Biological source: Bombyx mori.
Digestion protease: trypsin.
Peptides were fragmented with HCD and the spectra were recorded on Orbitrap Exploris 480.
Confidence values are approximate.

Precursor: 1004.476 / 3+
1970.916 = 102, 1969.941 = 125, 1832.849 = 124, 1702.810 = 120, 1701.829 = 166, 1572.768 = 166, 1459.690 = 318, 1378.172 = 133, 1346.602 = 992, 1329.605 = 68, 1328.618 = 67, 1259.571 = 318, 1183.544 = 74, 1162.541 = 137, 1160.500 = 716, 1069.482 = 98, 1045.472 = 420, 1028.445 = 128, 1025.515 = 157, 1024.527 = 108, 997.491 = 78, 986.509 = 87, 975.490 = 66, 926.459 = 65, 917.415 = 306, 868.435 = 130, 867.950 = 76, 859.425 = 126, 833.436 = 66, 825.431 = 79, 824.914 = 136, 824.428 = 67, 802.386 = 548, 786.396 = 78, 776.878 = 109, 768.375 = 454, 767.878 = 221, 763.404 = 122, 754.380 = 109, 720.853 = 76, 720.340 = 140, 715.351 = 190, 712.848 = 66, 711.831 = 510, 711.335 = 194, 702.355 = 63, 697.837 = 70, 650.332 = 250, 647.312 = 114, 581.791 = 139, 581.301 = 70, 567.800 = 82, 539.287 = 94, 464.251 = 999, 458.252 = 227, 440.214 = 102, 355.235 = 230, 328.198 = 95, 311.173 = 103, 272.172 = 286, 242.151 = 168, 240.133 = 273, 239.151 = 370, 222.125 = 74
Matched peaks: 239.151 b2-H2O, 240.133 b2-NH3, 272.172 y2, 311.173 b3-NH3, 328.198 b3, 440.214 b4-NH3, 458.252 y3, 539.287 b5-NH3, 581.301 b10-H2O++, 581.791 b10-NH3++, 647.312 b11-NH3++, 702.355 b6-NH3, 711.335 b12-H2O++, 711.831 b12-NH3++, 715.351 y6, 720.340 b12++, 767.878 b13-H2O++, 768.375 b13-NH3++, 776.878 b13++, 802.386 y7, 824.428 b14-H2O++, 824.914 b14-NH3++, 833.436 b14++, 868.435 b15-NH3++, 917.415 y8, 1024.527 b9-H2O, 1025.515 b9-NH3, 1028.445 y9-NH3, 1045.472 y9, 1160.500 y10, 1259.571 y11, 1346.602 y12, 1459.690 y13, 1572.768 y14, 1701.829 y15, 1832.849 y16
Match: QKAEVYSHVHMELISVDQDSGAEWPR (probable, 90%)
PTMs: none | Molecular formula: C131H199N37O43S | Monoisotopic mass: 3010.4243 Da | Intensity explained: 69% | Backbone bonds with an ion: 14 of 25 | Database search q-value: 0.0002 | Residues whose order the peaks leave open: Q1-A3, E4-H10, G21-E23, P25-R26